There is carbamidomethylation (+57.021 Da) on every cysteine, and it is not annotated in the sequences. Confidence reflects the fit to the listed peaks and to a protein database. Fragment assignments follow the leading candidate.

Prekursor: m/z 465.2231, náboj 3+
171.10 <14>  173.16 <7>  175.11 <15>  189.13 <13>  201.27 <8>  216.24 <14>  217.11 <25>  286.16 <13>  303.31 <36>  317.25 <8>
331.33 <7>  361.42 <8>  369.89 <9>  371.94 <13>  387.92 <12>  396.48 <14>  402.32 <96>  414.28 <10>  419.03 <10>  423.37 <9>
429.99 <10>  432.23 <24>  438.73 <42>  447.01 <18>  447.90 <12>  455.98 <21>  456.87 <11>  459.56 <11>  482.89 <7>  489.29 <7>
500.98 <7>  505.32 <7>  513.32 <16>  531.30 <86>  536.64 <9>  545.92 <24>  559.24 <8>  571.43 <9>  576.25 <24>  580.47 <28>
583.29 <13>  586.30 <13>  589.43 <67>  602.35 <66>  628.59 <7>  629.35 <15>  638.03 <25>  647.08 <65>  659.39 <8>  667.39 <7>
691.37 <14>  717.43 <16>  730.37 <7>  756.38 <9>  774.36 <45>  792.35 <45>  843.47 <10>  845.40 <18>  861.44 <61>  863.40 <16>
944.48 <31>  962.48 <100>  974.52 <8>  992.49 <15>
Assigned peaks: y1 (175.11), a2 (189.13), b2 (217.11), b3-18 or y2-17 (286.16), y2 (303.31), y7^2 or b8-18^2 (387.92), y3 (402.32), b4-18 (414.28), b9-18^2 (423.37), b4 or b9^2 (432.23), prec-18^3 (459.56), a5 (505.32), y4-18 (513.32), y4 (531.30), y10^2 (545.92), y11-18^2 (580.47), y11^2 (589.43), y5 (602.35), y12^2 (647.08), b7-18 (659.39), y6 (717.43), y7-18 (756.38), y7 (774.36), b8 (792.35), b9-18 (845.40), y8 (861.44), b9 (863.40), y9 (962.48), b10 (992.49)
Peptide candidates:
- TDSKTSGDAEVQR (0.99)
Modifications: none; Formula: C54H92N18O25; Share of listed intensity explained: 68%; Bonds covered: 12 of 12; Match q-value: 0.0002; Neutral mass: 1392.647 Da

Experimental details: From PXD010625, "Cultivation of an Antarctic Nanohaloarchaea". Recorded for this sample: run type: fraction series; organism: Candidatus Nanohaloarchaeum antarcticus with Halorubrum lacusprofundi (enrichment co-culture); material: cells (whole cell protein extract); extract: SDS-PAGE gel slice, in-gel trypsin digest; fraction: gel slice 52-95 kDa. The enzyme used for digestion was trypsin. Acquired on Orbitrap Fusion Lumos. Low-resolution MS/MS; allow 0.5 m/z on fragment masses.